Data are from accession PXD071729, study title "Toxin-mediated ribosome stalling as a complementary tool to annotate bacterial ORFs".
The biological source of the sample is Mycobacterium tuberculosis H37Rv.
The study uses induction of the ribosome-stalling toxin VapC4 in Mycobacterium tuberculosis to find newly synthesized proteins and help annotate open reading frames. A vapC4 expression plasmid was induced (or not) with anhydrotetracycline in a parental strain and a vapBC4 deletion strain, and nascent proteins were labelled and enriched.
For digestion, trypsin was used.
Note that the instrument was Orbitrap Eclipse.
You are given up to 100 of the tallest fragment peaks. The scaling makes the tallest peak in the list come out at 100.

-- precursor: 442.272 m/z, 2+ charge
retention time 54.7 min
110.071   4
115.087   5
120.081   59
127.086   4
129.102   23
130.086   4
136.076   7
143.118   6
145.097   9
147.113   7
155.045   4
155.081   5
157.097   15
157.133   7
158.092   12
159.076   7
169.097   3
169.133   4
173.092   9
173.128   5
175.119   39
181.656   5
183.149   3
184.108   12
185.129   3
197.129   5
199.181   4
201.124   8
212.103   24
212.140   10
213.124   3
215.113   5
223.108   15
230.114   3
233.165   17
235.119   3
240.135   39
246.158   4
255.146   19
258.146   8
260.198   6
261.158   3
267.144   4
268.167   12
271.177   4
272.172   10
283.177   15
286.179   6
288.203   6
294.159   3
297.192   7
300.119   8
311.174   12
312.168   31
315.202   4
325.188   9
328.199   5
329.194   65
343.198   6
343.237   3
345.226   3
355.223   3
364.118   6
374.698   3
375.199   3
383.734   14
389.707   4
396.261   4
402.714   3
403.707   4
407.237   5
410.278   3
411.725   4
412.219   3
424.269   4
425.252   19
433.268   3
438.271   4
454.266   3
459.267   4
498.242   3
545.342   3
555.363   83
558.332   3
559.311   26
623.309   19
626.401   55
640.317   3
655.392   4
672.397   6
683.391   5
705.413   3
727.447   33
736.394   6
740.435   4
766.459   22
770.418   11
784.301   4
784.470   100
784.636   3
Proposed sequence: VGTALLGPR (0.99)
Calculated mass: 882.5287 Da | Matched intensity: 62% | Backbone bonds with an ion: 7 of 8 | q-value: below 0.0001 | Observed mass: 882.529 Da | Order not fixed by the main ion series: none
Explained peaks:
784.470  y8
555.363  y5
329.194  y3
626.401  y6
240.135  b3-H2O
175.119  y1
727.447  y7
312.168  y3-NH3
212.103  internal GTA-H2O
129.102  a2
766.459  y8-H2O
255.146  y2-NH3
425.252  y4-NH3
157.097  b2
383.734  y8-H2O++
311.174  b4-H2O
268.167  internal LGP
158.092  y1-NH3
272.172  y2
145.097  internal TA-CO
173.092  internal TA
258.146  b3
159.076  internal GT
157.133  internal AL-CO
343.198  internal GTAL
286.179  internal TAL
155.081  internal GP
127.086  internal GP-CO
424.269  y4-H2O
355.223  y7-H2O++
433.268  prec-H2O++
185.129  internal AL
230.114  internal GTA